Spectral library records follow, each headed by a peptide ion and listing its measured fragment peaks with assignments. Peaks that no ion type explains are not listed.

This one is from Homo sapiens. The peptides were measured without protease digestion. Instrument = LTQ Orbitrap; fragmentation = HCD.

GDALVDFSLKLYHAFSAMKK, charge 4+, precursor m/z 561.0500
110.071 33 imm. H
120.080 85 imm. F
129.102 100 y1-H2O
136.075 36 imm. Y
145.060 23 a2
147.112 25 y1
173.055 48 b2
244.092 64 b3
629.007 31 y16^3+
629.340 41 y16^3+ M+1
711.383 25 y6
762.423 33 y13^2+
782.420 30 y7
835.956 32 y14^2+
836.454 47 y14^2+ M+1
893.466 52 y15^2+
893.970 74 y15^2+ M+1
919.480 25 y8
1195.628 22 y10
Match probability: 0.99

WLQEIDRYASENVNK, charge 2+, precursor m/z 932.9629
129.102 100 y1-H2O
136.075 41 imm. Y
147.112 30 y1
159.091 61 imm. W
244.128 30 y2-NH3
261.154 85 y2
272.174 86 a2
300.169 26 b2
924.444 29 y8
1080.531 32 y9
1175.579 24 b9
1391.650 30 b11
1505.696 39 b12
1506.702 48 b12 M+1
1576.772 49 a13
1577.774 52 a13 M+1
1604.765 19 b13
1605.760 22 b13 M+1
Match probability: 0.99

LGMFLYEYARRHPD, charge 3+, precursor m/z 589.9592
110.071 26 imm. H
120.080 26 imm. F
136.075 35 imm. Y
143.117 6 a2
171.112 12 b2
231.097 11 y2
251.120 6 int(MF-CO)
279.115 4 int(MF)
302.152 5 b3
336.137 4 int(GMF)
368.154 5 y3
457.732 7 y7^2+
522.250 3 y8^2+
603.784 24 y9^2+
651.812 5 y10-NH3^2+
660.326 37 y10^2+
725.350 7 y11-NH3^2+
733.862 69 y11^2+
799.380 31 y12^2+
819.371 8 y13-NH3^2+
827.891 100 y13^2+
Match probability: 0.99

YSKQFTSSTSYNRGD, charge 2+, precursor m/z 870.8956
136.075 12 imm. Y
216.134 23 int(SK)
223.107 8 a2
379.194 6 b3
489.244 15 b4-H2O
507.255 25 b4
624.270 7 y5
711.302 15 y6
745.846 8 y13^2+
746.349 9 y13^2+ M+1
812.350 13 y7
899.386 33 y8
986.414 40 y9
1069.452 7 y10-H2O
1070.448 8 y10-H2O M+1
1087.461 71 y10
1216.511 12 y11-H2O
1234.527 100 y11
1344.573 8 y12-H2O
1345.562 17 y12-NH3
1362.585 53 y12
Match probability: 0.99